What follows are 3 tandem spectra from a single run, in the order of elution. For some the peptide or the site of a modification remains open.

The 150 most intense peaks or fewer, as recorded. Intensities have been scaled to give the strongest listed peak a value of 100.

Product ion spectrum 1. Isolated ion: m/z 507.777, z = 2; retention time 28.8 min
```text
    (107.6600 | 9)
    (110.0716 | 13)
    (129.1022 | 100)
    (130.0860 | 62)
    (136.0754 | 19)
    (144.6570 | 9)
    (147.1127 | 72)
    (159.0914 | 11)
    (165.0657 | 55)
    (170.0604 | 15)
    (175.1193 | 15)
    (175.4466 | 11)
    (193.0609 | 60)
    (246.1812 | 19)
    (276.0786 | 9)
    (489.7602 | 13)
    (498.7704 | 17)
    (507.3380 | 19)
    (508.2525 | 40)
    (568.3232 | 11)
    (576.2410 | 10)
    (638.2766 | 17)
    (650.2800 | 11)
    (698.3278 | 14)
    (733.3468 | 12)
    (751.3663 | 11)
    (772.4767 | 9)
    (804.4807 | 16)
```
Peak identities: no ion series assigned
Proposed peptide: unknown

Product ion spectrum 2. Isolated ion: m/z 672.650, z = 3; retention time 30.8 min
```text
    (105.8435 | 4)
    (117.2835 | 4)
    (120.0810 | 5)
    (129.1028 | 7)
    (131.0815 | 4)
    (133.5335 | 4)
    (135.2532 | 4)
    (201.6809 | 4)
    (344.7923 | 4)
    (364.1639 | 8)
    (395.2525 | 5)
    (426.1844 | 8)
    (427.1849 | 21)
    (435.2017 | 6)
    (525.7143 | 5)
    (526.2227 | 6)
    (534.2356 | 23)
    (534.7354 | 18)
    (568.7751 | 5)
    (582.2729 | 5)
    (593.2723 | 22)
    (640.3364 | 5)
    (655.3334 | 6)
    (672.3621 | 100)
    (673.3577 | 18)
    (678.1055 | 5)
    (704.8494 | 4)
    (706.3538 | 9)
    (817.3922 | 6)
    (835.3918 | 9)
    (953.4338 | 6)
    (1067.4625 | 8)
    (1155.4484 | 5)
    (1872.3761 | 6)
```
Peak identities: no ion series assigned
Proposed peptide: no reliable match

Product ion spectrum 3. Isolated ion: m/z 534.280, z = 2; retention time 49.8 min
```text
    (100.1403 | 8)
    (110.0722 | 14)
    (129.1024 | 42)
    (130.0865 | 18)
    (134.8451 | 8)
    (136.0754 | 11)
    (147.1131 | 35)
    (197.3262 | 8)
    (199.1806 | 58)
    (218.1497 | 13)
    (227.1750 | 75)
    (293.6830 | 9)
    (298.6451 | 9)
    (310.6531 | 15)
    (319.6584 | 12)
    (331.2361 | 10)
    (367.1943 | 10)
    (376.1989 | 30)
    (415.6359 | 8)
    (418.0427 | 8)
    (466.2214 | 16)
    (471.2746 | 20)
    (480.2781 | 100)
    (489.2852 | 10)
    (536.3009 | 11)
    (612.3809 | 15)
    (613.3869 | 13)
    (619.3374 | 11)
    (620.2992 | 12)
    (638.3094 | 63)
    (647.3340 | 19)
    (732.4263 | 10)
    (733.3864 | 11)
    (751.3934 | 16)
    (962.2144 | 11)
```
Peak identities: no ion series assigned
Proposed peptide: unassigned

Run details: Sample: Homo sapiens. Recorded for this sample: run type: fraction series; material: kidney cortex biopsy, pooled; fraction: gel slice 22. Peptides were generated by digestion with trypsin. MS/MS acquired on Q Exactive HF.